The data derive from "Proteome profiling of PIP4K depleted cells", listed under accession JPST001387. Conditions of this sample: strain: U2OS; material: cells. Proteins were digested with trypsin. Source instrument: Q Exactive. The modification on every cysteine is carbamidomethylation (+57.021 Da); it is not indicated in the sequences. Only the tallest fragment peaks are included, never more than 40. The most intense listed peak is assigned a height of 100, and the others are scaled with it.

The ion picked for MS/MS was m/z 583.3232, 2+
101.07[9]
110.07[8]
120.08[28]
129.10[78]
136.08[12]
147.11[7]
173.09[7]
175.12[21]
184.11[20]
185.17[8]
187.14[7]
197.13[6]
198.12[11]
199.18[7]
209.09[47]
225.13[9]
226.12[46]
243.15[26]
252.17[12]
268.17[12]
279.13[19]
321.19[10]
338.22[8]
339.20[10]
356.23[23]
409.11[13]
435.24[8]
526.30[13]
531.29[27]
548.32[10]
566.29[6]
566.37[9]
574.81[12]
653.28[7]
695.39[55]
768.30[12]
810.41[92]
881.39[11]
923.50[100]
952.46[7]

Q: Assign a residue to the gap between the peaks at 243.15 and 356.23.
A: The two peaks differ by 113.08; this matches leucine or isoleucine (L/I), residue mass 113.08.

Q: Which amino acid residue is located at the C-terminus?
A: Tyrosine, written Y.

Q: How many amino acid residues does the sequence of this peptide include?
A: It contains 9 residues.

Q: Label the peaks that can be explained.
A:
imm(F) 120.08
imm(Y) 136.08
b_2-H2O 225.13
b_2-NH3 226.12
b_2 243.15
y_2 279.13
b_3-H2O 338.22
b_3-NH3 339.20
b_3 356.23
y_3 435.24
y_8++ 526.30
y_4-NH3 531.29
y_4 548.32
p-NH3++ 574.81
y_5 695.39
y_6 810.41
y_7 923.50

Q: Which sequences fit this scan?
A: NKLDFLRPY
Estimated confidence: 99%

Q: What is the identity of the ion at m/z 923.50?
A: The peak at m/z 923.50 is y_7: the last 7 residues (LDFLRPY), charge 1+.

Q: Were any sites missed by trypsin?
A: The missed-cleavage count is 1, with no cut after K2.